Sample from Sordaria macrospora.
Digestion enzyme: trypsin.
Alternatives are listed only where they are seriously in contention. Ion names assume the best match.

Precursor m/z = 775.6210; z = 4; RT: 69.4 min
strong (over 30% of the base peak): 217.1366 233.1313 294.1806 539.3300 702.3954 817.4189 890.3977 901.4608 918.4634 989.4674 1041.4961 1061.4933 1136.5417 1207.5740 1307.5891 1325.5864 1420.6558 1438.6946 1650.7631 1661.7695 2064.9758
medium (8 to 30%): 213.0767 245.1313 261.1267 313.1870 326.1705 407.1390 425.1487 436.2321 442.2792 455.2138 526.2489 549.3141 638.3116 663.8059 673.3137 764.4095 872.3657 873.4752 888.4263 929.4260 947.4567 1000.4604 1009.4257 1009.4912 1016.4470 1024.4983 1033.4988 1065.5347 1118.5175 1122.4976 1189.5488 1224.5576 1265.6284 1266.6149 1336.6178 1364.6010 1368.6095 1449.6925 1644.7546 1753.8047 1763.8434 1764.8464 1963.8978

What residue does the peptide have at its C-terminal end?
Lysine (K).

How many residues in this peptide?
A total of 26 residues.

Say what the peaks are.
294.1806 (y2), 326.1705 (internal IPD), 407.1390 (internal C(cam)YT-H2O), 425.1487 (internal C(cam)YT), 436.2321 (b4), 455.2138 (internal PDLE), 526.2489 (internal PDLEA), 549.3141 (b5), 638.3116 (y5), 673.3137 (internal PDLEAF), 764.4095 (b7), 890.3977 (y7), 901.4608 (b8), 989.4674 (y8), 1033.4988 (a9), 1061.4933 (b9), 1118.5175 (y9-H2O), 1136.5417 (y9), 1189.5488 (y10-H2O), 1207.5740 (y10), 1224.5576 (b10), 1307.5891 (b11-H2O), 1325.5864 (b11), 1336.6178 (y11), 1420.6558 (b12-H2O), 1438.6946 (b12), 1449.6925 (y12), 1644.7546 (y14-NH3), 1650.7631 (b14), 1661.7695 (y14), 1763.8434 (b15), 1764.8464 (b15 iso1)

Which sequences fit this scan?
- GQIHLNTHC(cam)YTIPDLEAFVDHTNEFK (99%)
Apparently also in the isolation window: M(ox)IPSKPMC(cam)VEAFTDYPPLGR, charge 3, m/z 775.71; its peaks: 261.1267 (b2), 442.2792 (y4), 539.3300 (y5), 702.3954 (y6), 817.4189 (y7), 918.4634 (y8), 1065.5347 (y9), 2064.9758 (y18)